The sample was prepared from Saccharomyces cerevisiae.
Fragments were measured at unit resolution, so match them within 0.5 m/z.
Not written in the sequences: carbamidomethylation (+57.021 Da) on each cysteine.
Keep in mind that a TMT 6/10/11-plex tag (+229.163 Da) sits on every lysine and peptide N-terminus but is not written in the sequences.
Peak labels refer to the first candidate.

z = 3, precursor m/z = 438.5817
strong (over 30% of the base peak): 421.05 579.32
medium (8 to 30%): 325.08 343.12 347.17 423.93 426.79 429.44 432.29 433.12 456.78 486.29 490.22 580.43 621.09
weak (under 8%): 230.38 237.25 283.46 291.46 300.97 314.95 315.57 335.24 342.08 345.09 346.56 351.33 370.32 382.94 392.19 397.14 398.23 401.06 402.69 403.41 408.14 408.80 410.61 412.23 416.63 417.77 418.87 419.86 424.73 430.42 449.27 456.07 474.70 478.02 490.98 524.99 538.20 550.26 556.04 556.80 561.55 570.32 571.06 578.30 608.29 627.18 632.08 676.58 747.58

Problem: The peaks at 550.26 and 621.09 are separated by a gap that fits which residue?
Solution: Delta = 70.83; match: alanine (A) (residue mass 71.04).

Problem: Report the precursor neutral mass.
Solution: Result 1312.723 Da; calc: (m/z − 1.00728) × 3.

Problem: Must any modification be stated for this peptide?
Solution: Nope.

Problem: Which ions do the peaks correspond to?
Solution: 550.26: y4, 621.09: y5, 486.29: y8++, 343.12: b1, 347.17: b4++, 490.22: b7++, 412.23: a2

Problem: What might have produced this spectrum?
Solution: LPPRATNCR
Probability correct: 0.99